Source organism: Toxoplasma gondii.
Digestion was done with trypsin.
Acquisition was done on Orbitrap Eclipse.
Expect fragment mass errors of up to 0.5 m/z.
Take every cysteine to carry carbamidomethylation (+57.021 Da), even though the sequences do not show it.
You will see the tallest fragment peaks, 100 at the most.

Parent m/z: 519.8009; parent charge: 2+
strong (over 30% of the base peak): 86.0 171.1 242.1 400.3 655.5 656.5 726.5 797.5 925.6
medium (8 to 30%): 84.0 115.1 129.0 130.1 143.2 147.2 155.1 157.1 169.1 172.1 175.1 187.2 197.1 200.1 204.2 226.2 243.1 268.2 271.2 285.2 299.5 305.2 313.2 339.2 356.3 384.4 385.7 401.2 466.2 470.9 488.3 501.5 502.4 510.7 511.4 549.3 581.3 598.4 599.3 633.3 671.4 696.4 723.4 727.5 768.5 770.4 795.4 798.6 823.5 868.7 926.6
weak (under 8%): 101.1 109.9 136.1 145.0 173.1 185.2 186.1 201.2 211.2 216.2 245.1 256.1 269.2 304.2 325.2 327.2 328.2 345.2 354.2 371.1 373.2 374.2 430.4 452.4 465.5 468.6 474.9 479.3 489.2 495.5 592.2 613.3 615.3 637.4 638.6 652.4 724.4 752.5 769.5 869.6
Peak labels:
| m/z | ion |
|---|---|
| 147.2 | y1 |
| 204.2 | y2 |
| 400.3 | y4 |
| 501.5 | y5 |
| 598.4 | y6 |
| 655.5 | y7 |
| 328.2 | y7 2+ |
| 726.5 | y8 |
| 797.5 | y9 |
| 925.6 | y11 |
| 171.1 | b2 |
| 242.1 | b3 |
| 313.2 | b4 |
| 186.1 | y2-H2O |
| 187.2 | y2-NH3 |
| 581.3 | y6-NH3 |
| 637.4 | y7-H2O |
| 143.2 | a2 |
| 356.3 | a5 |
| 285.2 | a4 or y3-H2O |
| 510.7 | parent-H2O 2+ |
| 401.2 | y4 isotope |
| 599.3 | y6 isotope |
| 656.5 | y7 isotope |
| 727.5 | y8 isotope |
| 798.6 | y9 isotope |
| 926.6 | y11 isotope |
Best candidate: LGAAAGPTPVGK - confident, 99%
Modified residues: none
Chemical formula: C46H79N13O14
Precursor mass error: +0.3 ppm
Bond coverage: 10 of 11
Taxon: Toxoplasma gondii
Observed mass: 1037.587 Da
Order not fixed by the main ion series: P9-V10